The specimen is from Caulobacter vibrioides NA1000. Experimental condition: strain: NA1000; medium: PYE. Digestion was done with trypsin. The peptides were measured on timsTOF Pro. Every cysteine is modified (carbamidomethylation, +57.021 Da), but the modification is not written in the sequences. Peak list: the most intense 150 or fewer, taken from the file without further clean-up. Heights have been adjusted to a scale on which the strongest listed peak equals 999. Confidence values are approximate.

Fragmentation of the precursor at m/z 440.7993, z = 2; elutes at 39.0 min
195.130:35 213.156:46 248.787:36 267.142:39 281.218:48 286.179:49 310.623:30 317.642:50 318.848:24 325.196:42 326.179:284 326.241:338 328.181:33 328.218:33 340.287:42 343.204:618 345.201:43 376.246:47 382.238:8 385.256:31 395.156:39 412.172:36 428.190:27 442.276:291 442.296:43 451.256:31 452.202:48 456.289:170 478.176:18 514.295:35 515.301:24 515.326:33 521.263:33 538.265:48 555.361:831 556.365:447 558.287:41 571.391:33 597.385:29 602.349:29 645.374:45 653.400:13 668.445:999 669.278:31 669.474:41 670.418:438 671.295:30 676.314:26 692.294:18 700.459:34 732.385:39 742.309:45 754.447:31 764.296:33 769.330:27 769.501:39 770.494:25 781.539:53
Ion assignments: y3 +PAR at 343.204, y5 +LV at 555.361, y6 +L at 668.445, y7 +L at 781.539, b2 +VL at 213.156, b3 +L at 326.241, y3-H2O at 325.196, y3-NH3 at 326.179, y5+i at 556.365
Assignment: VLLLVPAR - strong
Calculated mass: 879.5906 Da; Error: -7.4 ppm; Explained intensity: 60%; Cleavages seen: 4 of 7; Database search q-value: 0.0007; Measured neutral mass: 879.584 Da; Cleavage: one end was not made by the enzyme; Stretches of unproven order: L4-V5, P6-R8